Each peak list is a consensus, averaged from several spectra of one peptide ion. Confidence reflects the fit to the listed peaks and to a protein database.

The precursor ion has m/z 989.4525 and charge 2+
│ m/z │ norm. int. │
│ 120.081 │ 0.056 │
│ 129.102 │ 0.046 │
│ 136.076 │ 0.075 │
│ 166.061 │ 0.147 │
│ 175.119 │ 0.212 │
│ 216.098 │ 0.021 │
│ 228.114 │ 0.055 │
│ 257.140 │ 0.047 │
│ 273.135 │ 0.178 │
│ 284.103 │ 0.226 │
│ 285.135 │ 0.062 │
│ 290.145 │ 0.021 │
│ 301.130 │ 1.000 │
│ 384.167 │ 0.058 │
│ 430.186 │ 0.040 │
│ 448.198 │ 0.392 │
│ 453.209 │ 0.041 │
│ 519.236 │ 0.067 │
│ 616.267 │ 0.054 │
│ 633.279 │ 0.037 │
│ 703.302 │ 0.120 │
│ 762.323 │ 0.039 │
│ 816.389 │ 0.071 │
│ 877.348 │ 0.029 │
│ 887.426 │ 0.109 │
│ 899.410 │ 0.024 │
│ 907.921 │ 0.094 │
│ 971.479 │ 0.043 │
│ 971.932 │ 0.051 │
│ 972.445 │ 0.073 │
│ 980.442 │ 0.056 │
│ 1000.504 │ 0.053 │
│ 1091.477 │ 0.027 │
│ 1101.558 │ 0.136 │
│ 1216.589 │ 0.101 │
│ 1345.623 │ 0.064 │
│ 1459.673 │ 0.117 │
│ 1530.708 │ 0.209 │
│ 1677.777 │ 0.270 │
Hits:
1) YHFANEDTLALSYYDR (0.99)
Modifications: none
Chemical formula: C90H124N22O29
Calculated monoisotopic mass: 1976.8905 Da
Explained intensity: 84%
Bonds covered: 15 of 15
Fragment ions:
- 120.08: immonium F
- 136.08: immonium Y
- 175.12: y1
- 257.14: HF-CO internal
- 273.14: a2
- 285.14: HF internal
- 290.15: y2
- 301.13: b2
- 430.19: b3-H2O
- 448.20: b3
- 453.21: y3
- 519.24: b4
- 616.27: y4
- 633.28: b5
- 703.30: y5
- 762.32: b6
- 816.39: y6
- 877.35: b7
- 887.43: y7
- 899.41: y15-NH3²⁺
- 907.92: y15²⁺
- 980.44: precursor-H2O²⁺
- 1000.50: y8
- 1091.48: b9
- 1101.56: y9
- 1216.59: y10
- 1345.62: y11
- 1459.67: y12
- 1530.71: y13
- 1677.78: y14

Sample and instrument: Sample source (organism): Escherichia coli. Fragmented by HCD.